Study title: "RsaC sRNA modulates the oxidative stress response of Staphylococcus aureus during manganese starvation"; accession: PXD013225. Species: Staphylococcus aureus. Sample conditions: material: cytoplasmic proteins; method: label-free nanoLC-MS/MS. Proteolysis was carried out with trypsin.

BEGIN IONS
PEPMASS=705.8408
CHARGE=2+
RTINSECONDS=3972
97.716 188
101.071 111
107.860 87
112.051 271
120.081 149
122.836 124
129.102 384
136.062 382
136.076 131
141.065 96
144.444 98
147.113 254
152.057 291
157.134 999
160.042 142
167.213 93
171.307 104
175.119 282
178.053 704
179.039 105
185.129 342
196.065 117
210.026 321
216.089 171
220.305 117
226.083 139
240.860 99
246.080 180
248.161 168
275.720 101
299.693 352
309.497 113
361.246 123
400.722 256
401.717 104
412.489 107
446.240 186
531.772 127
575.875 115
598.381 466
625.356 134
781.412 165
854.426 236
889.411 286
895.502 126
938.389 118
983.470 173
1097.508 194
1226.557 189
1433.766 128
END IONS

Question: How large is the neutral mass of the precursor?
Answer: 1409.667 Da = 2 × (m/z − 1.00728).

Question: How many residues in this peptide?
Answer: Residues: 12.

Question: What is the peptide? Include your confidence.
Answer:
  AIENENDTYLTK	almost certain

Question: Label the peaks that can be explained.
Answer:
- 157.134: a2
- 129.102: y1-H2O
- 185.129: b2
- 147.113: y1
- 854.426: y7
- 1097.508: y9
- 1226.557: y10
- 983.470: y8
- 248.161: y2
- 625.356: y5
- 136.076: Y immonium
- 361.246: y3

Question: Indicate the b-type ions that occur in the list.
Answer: b2.

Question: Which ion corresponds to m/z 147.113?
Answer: m/z 147.113, ion y1, the last residue (K), charge 1+.

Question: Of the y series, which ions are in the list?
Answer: y1, y2, y3, y5, y7, y8, y9 and y10.